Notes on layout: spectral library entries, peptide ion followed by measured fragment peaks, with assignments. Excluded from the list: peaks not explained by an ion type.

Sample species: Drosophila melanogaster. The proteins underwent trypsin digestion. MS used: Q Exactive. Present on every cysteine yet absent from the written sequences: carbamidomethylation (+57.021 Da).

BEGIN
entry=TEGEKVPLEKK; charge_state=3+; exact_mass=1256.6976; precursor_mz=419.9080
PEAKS
[102.055,13] imm E
[129.103,100] y1-H2O
[130.086,17] y1-NH3
[147.113,28] y1
[159.077,18] internal-EG-CO
[183.149,6] internal-PL-CO
[187.072,8] internal-EG
[203.103,58] a2
[211.144,6] internal-PL
[231.098,25] b2
[240.135,18] internal-EK-H2O
[258.144,6] internal-EK
[275.208,19] y2
[298.692,3] y5-H2O²⁺
[307.698,29] y5²⁺
[315.168,4] internal-GEK
[340.187,11] internal-PLE
[386.241,13] y3-H2O
[404.250,8] y3
[414.235,23] parent-NH3³⁺
[417.161,6] b4
[468.286,11] internal-PLEK
[514.309,43] y9²⁺
[517.334,8] y4
[545.259,6] b5
[569.826,9] y10-H2O²⁺
[578.838,20] y10²⁺
[614.388,62] y5
[713.456,11] y6
END
Assignment confidence: 99%

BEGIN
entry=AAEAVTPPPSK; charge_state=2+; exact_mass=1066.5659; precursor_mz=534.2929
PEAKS
[74.061,8] imm T
[84.045,6] imm E-H2O
[84.082,17] imm K-NH3
[102.055,16] imm E
[115.087,30] a2
[129.103,19] y1-H2O
[130.087,6] y1-NH3
[143.082,52] b2
[143.118,3] internal-AV-CO
[147.113,11] y1
[171.113,5] internal-AV
[173.092,5] internal-AE-CO
[199.108,3] internal-TP
[201.087,17] internal-AE
[201.125,6] internal-VT
[272.125,34] b3
[282.146,6] internal-PPS
[300.157,7] internal-EAV
[331.197,11] y3
[343.162,26] b4
[428.251,42] y4
[525.305,100] y5
[525.776,8] parent-NH3²⁺
[626.352,43] y6
[725.419,14] y7
[796.454,18] y8
[925.496,7] y9
END
Assignment confidence: 99%

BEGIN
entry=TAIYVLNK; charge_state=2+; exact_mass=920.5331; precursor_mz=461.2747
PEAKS
[72.082,9] imm V
[74.061,23] a1
[84.081,8] imm K-NH3
[86.097,100] imm L/I
[129.102,21] y1-H2O
[130.086,4] y1-NH3
[136.076,13] imm Y
[145.097,79] a2
[147.113,10] y1
[155.082,3] b2-H2O
[157.134,6] internal-AI-CO
[173.092,62] b2
[185.129,2] internal-AI
[185.165,2] internal-VL-CO
[213.160,3] internal-VL
[228.134,4] internal-LN
[235.144,7] internal-YV-CO
[243.147,3] y2-H2O
[244.130,6] y2-NH3
[249.160,12] internal-IY-CO
[261.156,29] y2
[263.139,11] internal-YV
[268.166,2] b3-H2O
[277.155,16] internal-IY
[286.176,7] b3
[327.203,2] internal-VLN
[348.192,2] internal-AIY
[357.213,4] y3-NH3
[374.240,26] y3
[376.224,15] internal-IYV
[447.262,2] internal-AIYV
[473.309,23] y4
[490.265,2] internal-YVLN
[619.348,2] y5-NH3
[636.372,41] y5
[749.456,20] y6
[820.494,3] y7
END
Assignment confidence: 99%

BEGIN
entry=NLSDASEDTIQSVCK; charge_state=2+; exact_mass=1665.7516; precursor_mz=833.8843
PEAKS
[129.102,6] y1-H2O
[130.086,3] y1-NH3
[147.113,5] y1
[183.113,14] internal-LS-H2O
[200.139,100] a2
[201.123,2] internal-LS
[203.066,5] internal-SD
[211.107,9] b2-NH3
[228.134,48] b2
[274.103,5] internal-SDA
[289.133,3] y2-H2O
[297.156,4] b3-H2O
[298.138,5] b3-NH3
[307.143,33] y2
[315.166,10] b3
[406.213,8] y3
[412.181,4] b4-H2O
[413.164,3] b4-NH3
[430.192,6] b4
[473.236,3] a5
[484.205,4] b5-NH3
[493.244,30] y4
[501.231,6] b5
[570.252,3] b6-H2O
[588.268,3] b6
[603.290,4] y5-H2O
[604.279,10] y5-NH3
[621.303,21] y5
[734.387,12] y6
[950.462,22] y8
[1061.486,3] y9-H2O
[1079.504,18] y9
[1148.528,3] y10-H2O
[1166.537,41] y10
[1237.574,18] y11
[1352.600,24] y12
[1421.623,5] y13-H2O
[1439.635,55] y13
END
Assignment confidence: 99%

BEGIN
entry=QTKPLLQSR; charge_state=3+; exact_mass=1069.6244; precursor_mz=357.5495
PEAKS
[84.045,20] imm Q-NH3
[84.081,60] imm K-NH3
[86.097,100] imm L/I
[101.071,15] a1
[101.108,5] imm K
[158.092,6] y1-NH3
[175.119,19] y1
[183.149,12] internal-PL-CO
[211.145,6] internal-PL
[228.133,7] b4²⁺
[262.151,18] y2
[340.198,5] b3-H2O
[351.545,15] parent-H2O³⁺
[372.200,6] y3-H2O
[373.182,15] y3-NH3
[390.210,50] y3
[438.234,9] b4-NH3
[503.294,18] y4
[551.320,19] b5-NH3
[616.378,9] y5
[713.431,18] y6
END
Assignment confidence: 99%